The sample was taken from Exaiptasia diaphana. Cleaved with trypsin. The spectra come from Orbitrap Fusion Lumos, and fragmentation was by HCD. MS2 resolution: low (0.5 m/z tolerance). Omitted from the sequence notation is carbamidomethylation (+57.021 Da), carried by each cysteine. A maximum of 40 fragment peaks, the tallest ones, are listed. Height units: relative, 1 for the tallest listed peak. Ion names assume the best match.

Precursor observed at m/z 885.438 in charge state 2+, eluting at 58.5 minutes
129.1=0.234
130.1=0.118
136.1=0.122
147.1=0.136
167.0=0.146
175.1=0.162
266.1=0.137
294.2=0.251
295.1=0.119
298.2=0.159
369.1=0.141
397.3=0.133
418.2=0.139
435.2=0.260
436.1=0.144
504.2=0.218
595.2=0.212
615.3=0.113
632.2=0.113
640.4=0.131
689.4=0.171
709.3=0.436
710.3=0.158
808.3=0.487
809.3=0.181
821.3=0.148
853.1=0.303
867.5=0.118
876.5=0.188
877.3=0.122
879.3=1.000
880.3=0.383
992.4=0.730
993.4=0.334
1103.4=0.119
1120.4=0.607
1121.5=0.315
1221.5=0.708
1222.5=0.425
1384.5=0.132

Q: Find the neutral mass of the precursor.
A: 1768.861 Da [(m/z − 1.00728) × 2].

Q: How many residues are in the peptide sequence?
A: 15 amino acid residues.

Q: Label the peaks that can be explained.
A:
y(1) +R 175.1
y(3) +PY 435.2
y(4) +C 595.2
y(5) +N 709.3
y(6) +V 808.3
y(7) +A 879.3
y(8) +L 992.4
y(9) +Q 1120.4
y(10) +T 1221.5
y(11) +Y 1384.5
y(3)-NH3 418.2
y(9)-NH3 1103.4
b(4)-NH3 369.1
b(6)-H2O 632.2
precursor-H2O^2 876.5
immonium Y 136.1
y(5) isotope 710.3
y(6) isotope 809.3
y(7) isotope 880.3
y(8) isotope 993.4
y(9) isotope 1121.5
y(10) isotope 1222.5

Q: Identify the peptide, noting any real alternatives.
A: LGTNYTQLAVNCPYR, probability 99%

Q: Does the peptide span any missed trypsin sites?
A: No missed sites.

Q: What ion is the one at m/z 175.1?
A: The ion at m/z 175.1 is y(1), corresponding to the last residue (R), charge 1+.

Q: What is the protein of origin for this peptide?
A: Catalase (A0A913WTG8), residues 364 to 378.

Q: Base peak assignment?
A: The identity of the m/z 879.3 peak is y(7): the last 7 residues (AVNCPYR), charge 1+.